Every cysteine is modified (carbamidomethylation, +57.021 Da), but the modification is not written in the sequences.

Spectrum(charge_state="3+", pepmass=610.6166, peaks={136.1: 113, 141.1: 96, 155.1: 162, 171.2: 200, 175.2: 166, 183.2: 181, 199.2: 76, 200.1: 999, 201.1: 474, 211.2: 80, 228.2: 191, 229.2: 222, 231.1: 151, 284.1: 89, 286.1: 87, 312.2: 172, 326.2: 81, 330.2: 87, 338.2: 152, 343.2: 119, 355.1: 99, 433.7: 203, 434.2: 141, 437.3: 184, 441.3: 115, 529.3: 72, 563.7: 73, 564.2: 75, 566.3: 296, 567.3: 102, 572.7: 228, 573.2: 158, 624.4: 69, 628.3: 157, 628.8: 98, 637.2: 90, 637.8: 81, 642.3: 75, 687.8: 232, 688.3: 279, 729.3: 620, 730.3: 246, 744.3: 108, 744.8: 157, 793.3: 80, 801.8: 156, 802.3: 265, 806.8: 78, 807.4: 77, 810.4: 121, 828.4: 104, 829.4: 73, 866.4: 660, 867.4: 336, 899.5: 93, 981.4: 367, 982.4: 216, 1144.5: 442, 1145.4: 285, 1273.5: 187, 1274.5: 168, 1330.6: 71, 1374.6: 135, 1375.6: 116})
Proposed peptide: NIDLTEYDHYEVYR - 0.99
Chemical formula: C82H116N20O28 | Matched intensity: 64% | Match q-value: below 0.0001 | Source protein: glutamate synthase (ferredoxin) (Tery_0466, Q119A1) | Residues: 846-859 | Protein's organism: Trichodesmium erythraeum | Measured neutral mass: 1828.828 Da | Order taken from the database: N1-I2
Annotation: a2 (200.1) | y6 (866.4) | y5 (729.3) | y8 (1144.5) | y7 (981.4) | y6 13C (867.4) | y4 (566.3) | y8 13C (1145.4) | y12 2+ (802.3) | y5 13C (730.3) | y10 2+ (687.8) | y8 2+ or y13 3+ (572.7) | y7 13C (982.4) | y6 2+ (433.7) | b2 (228.2) | y9 (1273.5) | y3 (437.3) | y9 13C (1274.5) | y1 (175.2) | y9-H2O 2+ (628.3) | y11 2+ (744.8) | y2 (338.2) | y10 (1374.6) | b3 (343.2) | imm(Y) (136.1) | b13 2+ (828.4) | y4 13C (567.3) | y9 2+ (637.2) | b3-NH3 (326.2) | b2-NH3 (211.2) | y8-H2O 2+ (563.7)

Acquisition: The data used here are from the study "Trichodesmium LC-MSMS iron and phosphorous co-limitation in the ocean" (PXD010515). Biological source: Trichodesmium erythraeum IMS101. The sample: strain: IMS101. The peptides come from proteins digested with trypsin. MS/MS acquired on Orbitrap Fusion. The fragment scans are low resolution (about ±0.5 m/z).